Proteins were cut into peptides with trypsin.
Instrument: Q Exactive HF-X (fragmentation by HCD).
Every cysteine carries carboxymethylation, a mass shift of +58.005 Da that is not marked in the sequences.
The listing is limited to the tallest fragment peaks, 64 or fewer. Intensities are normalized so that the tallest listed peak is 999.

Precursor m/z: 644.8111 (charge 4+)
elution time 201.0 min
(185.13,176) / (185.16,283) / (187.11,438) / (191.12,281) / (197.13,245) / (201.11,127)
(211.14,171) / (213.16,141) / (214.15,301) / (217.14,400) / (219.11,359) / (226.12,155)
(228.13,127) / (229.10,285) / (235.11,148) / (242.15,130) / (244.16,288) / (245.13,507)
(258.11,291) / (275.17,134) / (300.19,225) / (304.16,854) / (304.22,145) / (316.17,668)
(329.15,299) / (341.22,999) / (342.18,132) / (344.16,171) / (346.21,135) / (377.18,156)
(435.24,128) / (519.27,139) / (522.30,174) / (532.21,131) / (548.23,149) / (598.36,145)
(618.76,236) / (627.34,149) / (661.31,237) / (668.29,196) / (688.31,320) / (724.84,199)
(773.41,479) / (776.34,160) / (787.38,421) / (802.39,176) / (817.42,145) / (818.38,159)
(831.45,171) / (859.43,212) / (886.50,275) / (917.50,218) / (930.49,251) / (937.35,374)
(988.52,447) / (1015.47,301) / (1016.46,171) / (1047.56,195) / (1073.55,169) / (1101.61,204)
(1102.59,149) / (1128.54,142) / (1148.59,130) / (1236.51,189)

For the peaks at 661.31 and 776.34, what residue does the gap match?
The gap comes to 115.03. The residue that fits is aspartate (D), residue mass 115.03.

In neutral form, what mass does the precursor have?
The value is 2575.215 Da, the product of (m/z − 1.00728) and 4.

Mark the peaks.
{"y2": 304.16, "y4": 548.23, "y5": 661.31, "y6": 776.34, "y7": 937.35, "y10": 1236.51, "y10^2": 618.76, "y11^2": 668.29, "y12^2": 724.84, "b6": 688.31, "b7": 787.38, "b9": 1015.47, "b10": 1128.54, "b2-NH3": 211.14, "PMI internal": 342.18}

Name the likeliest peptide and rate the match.
VKDTEDVPMILVGNKCDLEDER
Confidence in the match: 99%
Other candidates: none in contention

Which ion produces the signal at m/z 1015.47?
Ion: b9. m/z: 1015.47. Corresponds to the first 9 residues (VKDTEDVPM), charge 1+.

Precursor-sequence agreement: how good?
The m/z should be 644.8109 in theory, so the error is +0.3 ppm.

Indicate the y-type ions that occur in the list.
y2, y4, y5, y6, y7, y10, y11 and y12.